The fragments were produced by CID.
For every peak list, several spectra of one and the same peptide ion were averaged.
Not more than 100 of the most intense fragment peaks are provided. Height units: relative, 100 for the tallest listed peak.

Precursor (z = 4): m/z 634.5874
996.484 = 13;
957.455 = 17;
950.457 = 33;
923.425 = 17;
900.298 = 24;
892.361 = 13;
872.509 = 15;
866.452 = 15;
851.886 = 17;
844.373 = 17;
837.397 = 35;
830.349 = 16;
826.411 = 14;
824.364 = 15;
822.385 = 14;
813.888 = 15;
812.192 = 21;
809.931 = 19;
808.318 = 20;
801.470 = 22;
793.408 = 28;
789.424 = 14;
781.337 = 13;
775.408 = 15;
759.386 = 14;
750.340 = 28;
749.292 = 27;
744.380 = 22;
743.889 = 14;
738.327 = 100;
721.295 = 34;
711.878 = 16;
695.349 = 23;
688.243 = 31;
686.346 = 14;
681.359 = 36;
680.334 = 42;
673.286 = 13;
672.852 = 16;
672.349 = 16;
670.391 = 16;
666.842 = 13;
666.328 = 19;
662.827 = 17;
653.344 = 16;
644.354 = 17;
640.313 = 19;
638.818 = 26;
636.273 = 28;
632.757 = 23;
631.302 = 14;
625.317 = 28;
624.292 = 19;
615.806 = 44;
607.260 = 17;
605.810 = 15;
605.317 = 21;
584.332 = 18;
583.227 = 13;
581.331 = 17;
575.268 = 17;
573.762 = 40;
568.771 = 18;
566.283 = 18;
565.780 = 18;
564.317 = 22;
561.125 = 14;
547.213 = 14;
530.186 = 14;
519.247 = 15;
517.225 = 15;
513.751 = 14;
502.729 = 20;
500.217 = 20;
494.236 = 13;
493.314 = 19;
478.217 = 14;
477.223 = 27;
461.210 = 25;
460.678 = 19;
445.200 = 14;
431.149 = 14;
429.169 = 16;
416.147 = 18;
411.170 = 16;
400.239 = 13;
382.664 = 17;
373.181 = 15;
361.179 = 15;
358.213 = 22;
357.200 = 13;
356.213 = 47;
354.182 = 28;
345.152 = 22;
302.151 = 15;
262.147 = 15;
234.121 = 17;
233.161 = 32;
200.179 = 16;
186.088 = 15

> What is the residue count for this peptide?
Residues: 22.

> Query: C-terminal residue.
Lysine, K.

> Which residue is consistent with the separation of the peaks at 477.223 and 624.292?
Gap 147.069: phenylalanine (F), residue mass 147.068.

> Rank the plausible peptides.
LLEPQDC[+57.0215]VAHILPVIVNFSQDK, probability 99%

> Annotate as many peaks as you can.
b3 = 356.213 | VNF internal = 361.179 | y3-NH3 = 373.181 | y4 = 477.223 | b10-NH3^2 = 573.762 | b5 = 581.331 | y5-NH3 = 607.260 | y5 = 624.292 | b11^2 = 638.818 | PVIVNF internal = 670.391 | b12-H2O^2 = 686.346 | b12^2 = 695.349 | y6-NH3 = 721.295 | y6 = 738.327 | b13^2 = 743.889 | b13^2 13C = 744.380 | b14^2 = 793.408 | y7 = 837.397 | y8 = 950.457